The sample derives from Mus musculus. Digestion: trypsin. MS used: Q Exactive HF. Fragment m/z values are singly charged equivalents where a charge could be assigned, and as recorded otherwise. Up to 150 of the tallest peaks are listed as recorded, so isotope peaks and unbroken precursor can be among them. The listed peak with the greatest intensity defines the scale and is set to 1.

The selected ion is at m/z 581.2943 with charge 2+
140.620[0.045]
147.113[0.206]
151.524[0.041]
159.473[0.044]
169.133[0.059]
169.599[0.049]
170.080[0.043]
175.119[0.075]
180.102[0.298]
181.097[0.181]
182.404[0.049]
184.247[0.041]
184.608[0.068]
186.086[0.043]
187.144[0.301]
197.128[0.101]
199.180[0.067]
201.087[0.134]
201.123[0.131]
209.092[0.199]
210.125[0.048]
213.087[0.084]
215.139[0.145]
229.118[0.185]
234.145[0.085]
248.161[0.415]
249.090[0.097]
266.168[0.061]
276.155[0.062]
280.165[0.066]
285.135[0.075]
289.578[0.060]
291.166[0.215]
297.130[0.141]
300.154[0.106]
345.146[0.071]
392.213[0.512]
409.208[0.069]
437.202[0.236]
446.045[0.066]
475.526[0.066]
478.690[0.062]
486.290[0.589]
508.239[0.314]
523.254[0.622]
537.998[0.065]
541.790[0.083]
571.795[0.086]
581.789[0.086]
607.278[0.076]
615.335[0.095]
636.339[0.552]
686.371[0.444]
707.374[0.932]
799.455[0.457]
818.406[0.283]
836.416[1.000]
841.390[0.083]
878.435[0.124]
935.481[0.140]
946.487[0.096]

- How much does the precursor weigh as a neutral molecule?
  Take the m/z, subtract 1.00728, multiply what remains by 2, and you get 1160.574 Da.

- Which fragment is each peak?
  147.113 [y(1)+]; 234.145 [y(2)+]; 291.166 [y(3)+]; 392.213 [y(4)+]; 523.254 [y(5)+]; 636.339 [y(6)+]; 707.374 [y(7)+]; 836.416 [y(8)+]; 935.481 [y(9)+]; 818.406 [y(8)-H2O+]; 209.092 [b(2)-H2O+]; 437.202 [b(4)-H2O+]; 508.239 [b(5)-H2O+]; 169.133 [int(PV-CO)]; 197.128 [int(PV)]; 201.087 [int(EA)]; 201.123 [int(VE-CO)]; 229.118 [int(VE)]; 300.154 [int(VEA)]

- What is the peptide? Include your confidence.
  EPVEAIMTGSK
Estimated probability: 99%

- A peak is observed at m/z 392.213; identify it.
  That's y(4)+ at m/z 392.213, in other words the last 4 residues (TGSK), charge 1+.

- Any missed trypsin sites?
  No site was missed.

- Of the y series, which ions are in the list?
  y1, y2, y3, y4, y5, y6, y7, y8 and y9.